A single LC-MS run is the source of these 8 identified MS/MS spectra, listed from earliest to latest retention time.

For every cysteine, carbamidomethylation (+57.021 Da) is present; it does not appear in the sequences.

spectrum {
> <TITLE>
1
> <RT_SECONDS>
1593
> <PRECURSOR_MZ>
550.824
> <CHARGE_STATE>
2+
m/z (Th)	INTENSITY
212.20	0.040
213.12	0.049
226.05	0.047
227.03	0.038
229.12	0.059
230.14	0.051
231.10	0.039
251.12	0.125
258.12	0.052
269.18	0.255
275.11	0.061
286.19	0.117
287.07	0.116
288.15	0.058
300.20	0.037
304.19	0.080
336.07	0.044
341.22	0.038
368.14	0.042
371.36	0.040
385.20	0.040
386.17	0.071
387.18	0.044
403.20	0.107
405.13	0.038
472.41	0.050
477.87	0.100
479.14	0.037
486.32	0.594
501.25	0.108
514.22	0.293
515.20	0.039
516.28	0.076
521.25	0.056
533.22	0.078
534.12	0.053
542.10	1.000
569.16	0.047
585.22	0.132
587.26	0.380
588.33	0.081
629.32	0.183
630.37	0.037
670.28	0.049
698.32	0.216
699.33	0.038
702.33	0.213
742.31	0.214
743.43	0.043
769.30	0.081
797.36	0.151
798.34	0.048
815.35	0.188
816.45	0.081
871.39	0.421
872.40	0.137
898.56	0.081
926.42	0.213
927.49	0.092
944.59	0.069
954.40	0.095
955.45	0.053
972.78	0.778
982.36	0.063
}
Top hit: KTELQNVIR, probability 99%
Assigned peaks:
b2-H2O: 212.20
b2-NH3: 213.12
y4^2: 251.12
y2: 288.15
b3-H2O: 341.22
y3: 387.18
y8-H2O^2: 477.87
y4: 501.25
p-H2O^2: 542.10
y5: 629.32
y5 M+1: 630.37
y6: 742.31
y6 M+1: 743.43
y7: 871.39
y7 M+1: 872.40
b8: 926.42
b8 M+1: 927.49
y8-H2O: 954.40

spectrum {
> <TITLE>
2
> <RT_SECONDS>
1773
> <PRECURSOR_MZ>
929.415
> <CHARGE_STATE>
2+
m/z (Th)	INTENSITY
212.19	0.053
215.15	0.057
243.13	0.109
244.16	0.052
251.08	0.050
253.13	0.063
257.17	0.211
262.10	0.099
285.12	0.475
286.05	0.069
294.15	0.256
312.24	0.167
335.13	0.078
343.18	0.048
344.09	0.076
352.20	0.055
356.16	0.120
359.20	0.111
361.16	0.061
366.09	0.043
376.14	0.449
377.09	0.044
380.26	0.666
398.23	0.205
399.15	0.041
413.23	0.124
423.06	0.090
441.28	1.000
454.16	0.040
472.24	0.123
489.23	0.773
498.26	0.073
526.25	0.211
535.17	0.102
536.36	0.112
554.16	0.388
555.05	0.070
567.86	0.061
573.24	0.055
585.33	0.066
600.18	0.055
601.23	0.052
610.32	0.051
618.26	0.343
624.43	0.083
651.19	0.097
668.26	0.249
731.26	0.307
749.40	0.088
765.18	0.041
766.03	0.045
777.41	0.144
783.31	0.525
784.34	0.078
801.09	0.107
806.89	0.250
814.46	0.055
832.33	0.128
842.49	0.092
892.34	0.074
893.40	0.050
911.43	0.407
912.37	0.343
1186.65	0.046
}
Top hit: HFIPNGNADDLEAECR, probability 90%
Assigned peaks:
a2: 257.17
b2: 285.12
y2: 335.13
b3-H2O: 380.26
b3: 398.23
b3 M+1: 399.15
y4: 535.17
y13^2: 731.26
y6: 777.41
b15^2: 842.49
y7: 892.34
y7 M+1: 893.40

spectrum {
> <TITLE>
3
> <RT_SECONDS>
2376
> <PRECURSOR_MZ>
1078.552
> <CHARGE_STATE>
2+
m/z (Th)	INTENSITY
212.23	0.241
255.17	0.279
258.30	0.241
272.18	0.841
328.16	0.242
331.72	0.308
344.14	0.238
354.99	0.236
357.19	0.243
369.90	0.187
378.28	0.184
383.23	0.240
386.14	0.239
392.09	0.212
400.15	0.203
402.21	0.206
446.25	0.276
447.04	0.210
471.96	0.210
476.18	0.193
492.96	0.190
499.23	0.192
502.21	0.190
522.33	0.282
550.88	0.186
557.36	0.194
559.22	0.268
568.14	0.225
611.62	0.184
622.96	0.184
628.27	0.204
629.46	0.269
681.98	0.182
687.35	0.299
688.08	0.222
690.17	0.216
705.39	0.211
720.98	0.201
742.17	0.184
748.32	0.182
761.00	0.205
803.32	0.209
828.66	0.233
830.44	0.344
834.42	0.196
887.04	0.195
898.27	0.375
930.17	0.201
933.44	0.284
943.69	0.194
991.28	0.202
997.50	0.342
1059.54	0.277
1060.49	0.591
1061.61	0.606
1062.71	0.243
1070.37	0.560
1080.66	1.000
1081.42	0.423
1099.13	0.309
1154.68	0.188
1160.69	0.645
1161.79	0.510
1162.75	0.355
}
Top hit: SGKIDGMAHVTGGGFIENIPR, probability 90%
Assigned peaks:
b3-H2O or y2-NH3: 255.17
y2: 272.18
b4: 386.14
y4: 499.23
y5: 628.27
y16^2: 828.66
y10: 1059.54
p-NH3^2: 1070.37
b12: 1154.68
y11: 1160.69
y11 M+1: 1161.79

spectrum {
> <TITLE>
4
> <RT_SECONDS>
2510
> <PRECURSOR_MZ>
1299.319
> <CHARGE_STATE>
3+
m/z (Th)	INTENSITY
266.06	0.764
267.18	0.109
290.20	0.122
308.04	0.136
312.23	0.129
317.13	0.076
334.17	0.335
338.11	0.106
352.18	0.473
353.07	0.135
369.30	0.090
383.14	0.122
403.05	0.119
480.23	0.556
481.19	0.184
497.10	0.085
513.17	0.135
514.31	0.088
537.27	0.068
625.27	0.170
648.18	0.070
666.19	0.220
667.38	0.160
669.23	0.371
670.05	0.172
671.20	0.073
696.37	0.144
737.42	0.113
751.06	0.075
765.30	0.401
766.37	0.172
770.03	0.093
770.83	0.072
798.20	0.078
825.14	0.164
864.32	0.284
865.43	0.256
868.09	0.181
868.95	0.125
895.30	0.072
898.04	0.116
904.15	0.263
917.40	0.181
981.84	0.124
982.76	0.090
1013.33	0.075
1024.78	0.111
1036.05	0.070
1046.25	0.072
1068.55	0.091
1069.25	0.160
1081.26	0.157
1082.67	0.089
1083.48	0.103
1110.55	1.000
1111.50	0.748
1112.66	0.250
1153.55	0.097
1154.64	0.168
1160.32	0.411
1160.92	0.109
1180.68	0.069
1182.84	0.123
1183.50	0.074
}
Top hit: LTHKGEVVCELPVDALAEEAPVYHKPSQEPAYYR, probability 99%
Assigned peaks:
b3-H2O or b6^2: 334.17
y2: 338.11
b3: 352.18
b3 M+1: 353.07
b7^2: 383.14
b4: 480.23
b4 M+1: 481.19
b5: 537.27
b6-H2O: 648.18
b6: 666.19
y5: 669.23
y5 M+1: 670.05
b7: 765.30
b7 M+1: 766.37
y12^2: 770.03
y6: 798.20
b15^2: 825.14
b8: 864.32
y14^2: 868.09
b17^2: 917.40
b18^2: 981.84
y8: 1013.33
b19^2: 1046.25
y9: 1110.55
y9 M+1: 1111.50
b10: 1153.55
y20^2: 1160.32

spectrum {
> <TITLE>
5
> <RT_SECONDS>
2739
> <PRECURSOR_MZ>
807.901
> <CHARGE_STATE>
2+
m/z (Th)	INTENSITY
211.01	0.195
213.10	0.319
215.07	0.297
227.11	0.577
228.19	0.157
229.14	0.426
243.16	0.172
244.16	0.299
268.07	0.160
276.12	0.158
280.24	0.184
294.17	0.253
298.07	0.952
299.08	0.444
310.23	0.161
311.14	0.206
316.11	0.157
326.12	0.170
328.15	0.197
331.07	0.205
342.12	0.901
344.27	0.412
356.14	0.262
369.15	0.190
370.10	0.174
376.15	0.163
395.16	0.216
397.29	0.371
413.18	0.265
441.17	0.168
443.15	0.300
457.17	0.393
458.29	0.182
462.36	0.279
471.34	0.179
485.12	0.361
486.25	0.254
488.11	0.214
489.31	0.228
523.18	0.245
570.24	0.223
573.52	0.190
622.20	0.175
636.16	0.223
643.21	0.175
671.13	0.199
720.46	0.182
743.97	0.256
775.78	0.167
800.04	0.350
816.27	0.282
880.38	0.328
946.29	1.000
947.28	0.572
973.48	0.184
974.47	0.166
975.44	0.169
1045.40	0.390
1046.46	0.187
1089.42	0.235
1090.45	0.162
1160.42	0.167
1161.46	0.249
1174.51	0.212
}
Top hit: LPDYM(ox)VPAAFVTM(ox)K, probability 90%
Assigned peaks:
b2: 211.01
y2-H2O: 276.12
y2: 294.17
a3: 298.07
b3: 326.12
y3: 395.16
b4-H2O: 471.34
b4: 489.31
b5: 636.16
y8: 880.38

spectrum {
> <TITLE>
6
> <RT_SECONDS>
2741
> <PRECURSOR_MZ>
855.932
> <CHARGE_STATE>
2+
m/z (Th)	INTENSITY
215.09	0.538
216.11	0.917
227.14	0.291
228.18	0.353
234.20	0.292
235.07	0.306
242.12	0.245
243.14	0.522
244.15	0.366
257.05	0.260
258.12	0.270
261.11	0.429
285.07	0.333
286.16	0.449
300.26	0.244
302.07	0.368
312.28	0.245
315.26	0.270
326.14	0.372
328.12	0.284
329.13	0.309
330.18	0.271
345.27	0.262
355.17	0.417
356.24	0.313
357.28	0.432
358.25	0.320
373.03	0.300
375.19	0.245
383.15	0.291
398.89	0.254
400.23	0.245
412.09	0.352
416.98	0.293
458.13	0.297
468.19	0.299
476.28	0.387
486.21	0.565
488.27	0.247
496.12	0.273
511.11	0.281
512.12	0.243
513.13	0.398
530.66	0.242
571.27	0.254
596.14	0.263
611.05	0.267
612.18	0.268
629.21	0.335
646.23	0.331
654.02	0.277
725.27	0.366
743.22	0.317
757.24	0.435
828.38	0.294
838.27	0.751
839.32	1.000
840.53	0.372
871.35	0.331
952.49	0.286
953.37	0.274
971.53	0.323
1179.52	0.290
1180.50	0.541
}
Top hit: SQSTGAGAVLSFELESK, probability 90%
Assigned peaks:
b2: 216.11
y2: 234.20
b3-H2O: 285.07
b3-NH3: 286.16
y3-H2O: 345.27
y4: 476.28
b7-H2O: 571.27
y7: 839.32
y8: 952.49
y11: 1179.52

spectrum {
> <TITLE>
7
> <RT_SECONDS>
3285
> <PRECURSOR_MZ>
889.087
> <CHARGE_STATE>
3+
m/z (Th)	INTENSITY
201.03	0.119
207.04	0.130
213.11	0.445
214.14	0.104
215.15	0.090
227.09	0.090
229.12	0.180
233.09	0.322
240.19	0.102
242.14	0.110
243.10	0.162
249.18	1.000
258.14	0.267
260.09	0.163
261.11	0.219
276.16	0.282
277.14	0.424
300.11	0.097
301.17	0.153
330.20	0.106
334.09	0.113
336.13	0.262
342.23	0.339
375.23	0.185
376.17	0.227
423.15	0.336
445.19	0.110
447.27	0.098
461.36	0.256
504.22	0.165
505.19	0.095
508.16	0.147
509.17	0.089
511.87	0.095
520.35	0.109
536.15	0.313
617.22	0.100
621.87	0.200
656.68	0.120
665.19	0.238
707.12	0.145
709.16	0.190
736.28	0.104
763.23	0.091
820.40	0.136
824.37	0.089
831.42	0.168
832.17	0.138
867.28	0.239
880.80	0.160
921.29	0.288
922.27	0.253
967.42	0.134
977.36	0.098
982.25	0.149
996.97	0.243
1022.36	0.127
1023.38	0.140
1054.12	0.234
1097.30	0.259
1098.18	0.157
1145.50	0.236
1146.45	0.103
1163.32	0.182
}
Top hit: LFLQTAYASIEDAGYTPDSLCSSR, probability 90%
Assigned peaks:
a2: 233.09
b2-H2O: 243.10
b2: 261.11
y6: 709.16
b7-NH3: 820.40
y7: 824.37
y8: 921.29
b9-H2O: 977.36
y9: 1022.36

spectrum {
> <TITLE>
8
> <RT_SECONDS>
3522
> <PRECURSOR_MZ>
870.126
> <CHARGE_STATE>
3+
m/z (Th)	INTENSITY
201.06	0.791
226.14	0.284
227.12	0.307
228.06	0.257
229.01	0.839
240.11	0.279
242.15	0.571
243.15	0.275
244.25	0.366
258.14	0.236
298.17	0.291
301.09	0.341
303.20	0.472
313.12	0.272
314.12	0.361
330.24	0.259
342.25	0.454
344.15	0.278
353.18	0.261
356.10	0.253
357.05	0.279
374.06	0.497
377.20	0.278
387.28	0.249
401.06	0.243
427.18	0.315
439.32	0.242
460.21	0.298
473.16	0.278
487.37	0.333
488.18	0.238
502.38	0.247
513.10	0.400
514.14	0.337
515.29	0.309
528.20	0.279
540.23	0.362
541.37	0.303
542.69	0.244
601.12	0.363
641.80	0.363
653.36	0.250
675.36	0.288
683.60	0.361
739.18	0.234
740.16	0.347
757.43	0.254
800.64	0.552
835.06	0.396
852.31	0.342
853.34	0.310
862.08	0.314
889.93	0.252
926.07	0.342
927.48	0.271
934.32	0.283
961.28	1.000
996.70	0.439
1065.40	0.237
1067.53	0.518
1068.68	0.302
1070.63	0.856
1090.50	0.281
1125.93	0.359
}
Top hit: DLLQFAAAAETGSEHPLGEAIIAGVK, probability 90%
Assigned peaks:
a2: 201.06
b2: 229.01
y5^2: 244.25
y3: 303.20
a3: 314.12
b3: 342.25
y4-H2O: 356.10
y4: 374.06
y5: 487.37
y7-H2O: 653.36
y15^2: 739.18
y8: 800.64
y18^2: 889.93
y20^2: 961.28
y21^2: 996.70
y11: 1067.53
y11 M+1: 1068.68

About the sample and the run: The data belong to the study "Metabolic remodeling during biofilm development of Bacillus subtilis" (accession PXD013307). The sample analysed here came from Bacillus subtilis subsp. subtilis NCIB 3610 = ATCC 6051 = DSM 10. Sample conditions: strain: NCIB 3610; material: pellicle biofilm cells; time: 28 h. Digestion of the proteins employed trypsin. Fragmentation | HCD. The fragment scans are low resolution (about ±0.5 m/z).